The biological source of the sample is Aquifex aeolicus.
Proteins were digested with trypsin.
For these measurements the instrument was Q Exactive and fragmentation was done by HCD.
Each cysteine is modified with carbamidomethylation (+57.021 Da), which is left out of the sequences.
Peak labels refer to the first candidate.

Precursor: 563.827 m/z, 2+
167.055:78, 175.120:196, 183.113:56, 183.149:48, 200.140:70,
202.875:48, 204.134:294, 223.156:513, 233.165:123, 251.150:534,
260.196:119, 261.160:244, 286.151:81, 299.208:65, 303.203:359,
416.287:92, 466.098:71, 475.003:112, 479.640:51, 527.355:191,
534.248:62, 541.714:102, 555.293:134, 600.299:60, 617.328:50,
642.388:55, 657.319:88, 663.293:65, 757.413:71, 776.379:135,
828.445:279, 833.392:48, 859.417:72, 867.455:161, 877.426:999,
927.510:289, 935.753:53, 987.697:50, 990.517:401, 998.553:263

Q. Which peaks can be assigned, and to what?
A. y(2) +LK (260.196), y(5) +GPI (527.355), y(6) +D (642.388), y(7) +D (757.413), y(8) +A (828.445), y(9) +V (927.510), y(10) +A (998.553), b(2) +KA (200.140), b(3) +V (299.208), b(6) +ADD (600.299), b(7) +G (657.319), b(9) +PI (867.455), b(2)-NH3 (183.113)

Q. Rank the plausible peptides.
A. KAVADDGPILK
Estimated confidence: very high
Probably co-isolated: HLTLEETER, charge 2, m/z 564.29; its peaks: y(1) (175.120), b(2) (251.150), y(4) (534.248), y(5) (663.293), y(6) (776.379), y(7) (877.426), y(8) (990.517)